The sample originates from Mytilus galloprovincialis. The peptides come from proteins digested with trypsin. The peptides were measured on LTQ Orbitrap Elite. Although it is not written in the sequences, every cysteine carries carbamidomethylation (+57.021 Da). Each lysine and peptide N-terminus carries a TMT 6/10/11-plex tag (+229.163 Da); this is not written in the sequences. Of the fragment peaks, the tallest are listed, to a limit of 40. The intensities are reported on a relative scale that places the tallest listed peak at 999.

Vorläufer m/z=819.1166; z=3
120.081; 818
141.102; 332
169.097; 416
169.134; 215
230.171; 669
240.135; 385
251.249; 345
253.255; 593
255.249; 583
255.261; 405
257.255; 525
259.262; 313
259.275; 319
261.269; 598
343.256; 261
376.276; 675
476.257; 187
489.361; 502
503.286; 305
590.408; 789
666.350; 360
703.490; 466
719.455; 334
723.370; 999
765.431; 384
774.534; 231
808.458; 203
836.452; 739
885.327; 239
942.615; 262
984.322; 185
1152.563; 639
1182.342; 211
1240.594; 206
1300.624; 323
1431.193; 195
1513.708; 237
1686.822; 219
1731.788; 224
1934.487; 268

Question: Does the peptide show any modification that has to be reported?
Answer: No modifications to list.

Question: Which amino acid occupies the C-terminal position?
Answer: Lysine (K).

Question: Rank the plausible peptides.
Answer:
1. LCYGLNSDFVDPAAITLK (99%)

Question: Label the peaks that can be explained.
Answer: 120.081 (Imm-F), 141.102 (int(PA-28)), 169.097 (int(PA)), 230.171 (cleaved tag), 240.135 (int(PAA)), 343.256 (b1), 376.276 (y1), 489.361 (y2), 503.286 (b2), 590.408 (y3), 666.350 (b3), 703.490 (y4), 723.370 (b4), 774.534 (y5), 808.458 (a5), 836.452 (b5), 942.615 (y7), 1152.563 (b8), 1513.708 (b11)

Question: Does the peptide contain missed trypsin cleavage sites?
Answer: Missed sites: 0.

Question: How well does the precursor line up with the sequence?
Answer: Calculation gives m/z 819.1151, hence an error of +1.8 ppm.

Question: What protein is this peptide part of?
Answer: Ribonucleoside-diphosphate reductase (MGAL_10B034610, A0A8B6FCN8), residues 21 to 38; the same sequence is also encoded elsewhere (other genes: 1).

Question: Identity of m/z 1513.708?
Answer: m/z 1513.708: b11, the first 11 residues (LCYGLNSDFVD), charge 1+.